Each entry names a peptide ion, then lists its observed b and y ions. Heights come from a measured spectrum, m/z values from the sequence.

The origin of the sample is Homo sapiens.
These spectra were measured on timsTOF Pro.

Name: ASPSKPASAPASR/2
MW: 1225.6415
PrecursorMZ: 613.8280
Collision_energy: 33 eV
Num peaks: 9
430.241 541 y4
501.278 472 y5
568.309 166 b6
588.310 291 y6
659.347 652 y7
756.400 999 y8
884.495 916 y9
971.527 541 y10
1068.580 361 y11

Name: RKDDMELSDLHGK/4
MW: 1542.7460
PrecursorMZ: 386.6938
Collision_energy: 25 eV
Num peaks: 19
204.134 512 y2
258.132 128 b4^2
285.203 384 b2
323.652 376 b5^2
328.672 999 y6^2
341.193 444 y3
385.214 188 y7^2
400.230 94 b3
454.277 273 y4
515.255 845 y9^2
515.257 470 b4
569.304 376 y5
602.287 367 b10^2
630.282 333 y11^2
646.298 248 b5
656.336 615 y6
769.420 171 y7
775.340 393 b6
1029.503 94 y9

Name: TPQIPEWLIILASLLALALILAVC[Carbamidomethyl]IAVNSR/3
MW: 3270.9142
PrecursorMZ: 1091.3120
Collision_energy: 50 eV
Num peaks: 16
327.166 999 b3
376.194 754 y3
440.250 469 b4
475.262 550 y4
546.299 938 y5
659.383 836 y6
819.414 224 y7
918.483 591 y8
949.069 204 y18^2
965.509 428 b8
989.520 550 y9
1078.593 550 b9
1102.604 204 y10
1215.688 265 y11
1328.772 204 y12
1585.941 204 y29^2

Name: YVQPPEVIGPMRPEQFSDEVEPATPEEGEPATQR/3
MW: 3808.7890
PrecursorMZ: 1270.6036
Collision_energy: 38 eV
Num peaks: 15
391.198 323 b3
557.262 353 y10^2
572.315 353 y5
607.786 830 y11^2
691.831 891 y13^2
701.358 169 y6
756.352 999 y14^2
758.379 476 y7
813.414 154 b7
1113.517 446 y10
1150.057 784 b20^2
1214.565 369 y11
1214.578 999 b21^2
1263.104 338 b22^2
1382.655 492 y13

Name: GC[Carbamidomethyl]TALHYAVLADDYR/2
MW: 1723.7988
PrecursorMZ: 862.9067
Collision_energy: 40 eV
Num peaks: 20
319.107 87 b3
338.182 999 y2
390.144 484 b4
453.209 373 y3
503.228 214 b5
568.236 396 y4
639.273 182 y5
640.287 420 b6
752.357 198 y6
803.350 349 b7
851.426 404 y7
874.388 206 b8
922.463 206 y8
973.456 166 b9
1085.526 262 y9
1086.540 396 b10
1157.577 95 b11
1222.585 222 y10
1335.669 79 y11
1406.706 190 y12

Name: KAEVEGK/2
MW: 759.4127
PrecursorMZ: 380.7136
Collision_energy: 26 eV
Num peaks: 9
204.134 726 y2
329.182 474 b3
333.177 726 y3
428.250 575 b4
432.245 999 y4
557.293 394 b5
561.288 979 y5
614.314 262 b6
632.325 636 y6

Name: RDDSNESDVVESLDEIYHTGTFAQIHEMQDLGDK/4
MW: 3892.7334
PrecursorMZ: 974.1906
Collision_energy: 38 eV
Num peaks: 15
262.140 258 y2
387.162 505 b3
432.245 440 y4
536.740 999 y9^2
593.282 591 y10^2
623.763 483 b11^2
657.311 451 y11^2
675.331 107 y6
845.856 591 b15^2
895.923 398 y16^2
964.452 462 y17^2
983.929 559 b17^2
1018.407 376 b9
1045.984 795 y18^2
1185.557 118 y10